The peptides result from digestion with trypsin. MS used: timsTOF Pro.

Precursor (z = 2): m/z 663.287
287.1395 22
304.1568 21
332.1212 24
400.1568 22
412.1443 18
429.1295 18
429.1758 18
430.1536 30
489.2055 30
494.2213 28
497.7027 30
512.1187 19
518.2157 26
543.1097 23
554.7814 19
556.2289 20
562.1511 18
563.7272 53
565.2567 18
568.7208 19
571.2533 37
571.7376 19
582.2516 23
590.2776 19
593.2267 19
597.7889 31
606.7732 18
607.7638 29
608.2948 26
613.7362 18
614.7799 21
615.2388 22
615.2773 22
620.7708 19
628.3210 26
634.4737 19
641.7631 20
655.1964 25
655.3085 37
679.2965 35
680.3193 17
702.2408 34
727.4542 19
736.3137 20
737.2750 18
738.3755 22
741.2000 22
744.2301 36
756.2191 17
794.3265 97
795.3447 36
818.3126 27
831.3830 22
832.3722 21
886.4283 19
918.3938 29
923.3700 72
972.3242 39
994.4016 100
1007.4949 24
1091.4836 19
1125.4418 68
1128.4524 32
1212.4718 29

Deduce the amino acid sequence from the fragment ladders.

Precursor m/z 663.287, charge 2+, neutral mass 1324.559 Da.

y-ion ladder, read starting at the C-terminus, from H2O plus a proton (19.018):
y? 494.2213: +475.2035 = a stretch that the mass alone does not identify
y? 565.2567: +71.0354 = A
y? 679.2965: +114.0398 = N
y? 794.3265: +115.0300 = D
y? 923.3700: +129.0435 = E
y? 994.4016: +71.0316 = A
y? 1125.4418: +131.0402 = M
y? 1212.4718: +87.0300 = S
Spacing between the final y ion and MH+: 113.09 = L/I

Partial sequence: LSMAEDNA(475.2035 Da). Each L may be isoleucine.

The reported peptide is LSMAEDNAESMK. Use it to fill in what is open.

475.2035 Da is ESMK, whose residues add up to 475.210.
The whole peptide comes to 1324.564 Da, against 1324.559 measured.

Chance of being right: 90%
Assignments:
int MAE: 332.1212
int AEDN: 430.1536
y4: 494.2213
y9^2: 497.7027
y5: 565.2567
y6: 679.2965
y7: 794.3265
y8: 923.3700
y9: 994.4016
y10: 1125.4418
y11: 1212.4718